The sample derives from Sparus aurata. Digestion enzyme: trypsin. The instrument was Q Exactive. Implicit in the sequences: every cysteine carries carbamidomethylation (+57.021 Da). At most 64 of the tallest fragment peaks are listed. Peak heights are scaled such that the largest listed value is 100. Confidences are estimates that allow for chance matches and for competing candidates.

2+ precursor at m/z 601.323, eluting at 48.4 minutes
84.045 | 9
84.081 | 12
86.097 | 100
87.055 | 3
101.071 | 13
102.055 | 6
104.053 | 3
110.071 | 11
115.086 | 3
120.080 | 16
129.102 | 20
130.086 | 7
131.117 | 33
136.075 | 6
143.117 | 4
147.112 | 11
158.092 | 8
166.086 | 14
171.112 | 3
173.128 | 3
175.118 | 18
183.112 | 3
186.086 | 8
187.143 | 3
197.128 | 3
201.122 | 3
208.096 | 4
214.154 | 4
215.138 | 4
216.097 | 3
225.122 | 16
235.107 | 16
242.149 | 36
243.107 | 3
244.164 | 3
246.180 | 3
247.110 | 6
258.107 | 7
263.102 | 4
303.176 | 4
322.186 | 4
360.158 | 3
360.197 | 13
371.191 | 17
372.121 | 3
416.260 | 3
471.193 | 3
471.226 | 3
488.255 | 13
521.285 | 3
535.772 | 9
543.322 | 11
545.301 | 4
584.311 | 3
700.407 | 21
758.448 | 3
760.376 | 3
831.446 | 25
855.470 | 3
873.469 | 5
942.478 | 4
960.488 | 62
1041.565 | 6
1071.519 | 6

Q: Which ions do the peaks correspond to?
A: 175.118 = y1 +R | 303.176 = y2 +Q | 360.197 = y3 +G | 488.255 = y4 +Q | 700.407 = y6 +VL | 831.446 = y7 +M | 960.488 = y8 +E | 242.149 = b2 +LQ | 371.191 = b3 +E | 158.092 = y1-17 | 471.226 = y4-17 | 584.311 = y5-17 | 942.478 = y8-18 | 1071.519 = y9-17 | 535.772 = y9-18(2+) | 225.122 = b2-17 | 214.154 = a2 | 186.086 = int(QG) | 258.107 = int(QE) | 360.158 = int(EMV) | 84.045 = immonium E-18 | 86.097 = immonium L/I | 101.071 = immonium Q | 102.055 = immonium E | 104.053 = immonium M

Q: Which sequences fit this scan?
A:
- LQEMVLQGQR: 99%

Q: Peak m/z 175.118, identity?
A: m/z 175.118 represents y1, namely the last residue (R), charge 1+.

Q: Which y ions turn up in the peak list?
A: y1, y2, y3, y4, y6, y7 and y8.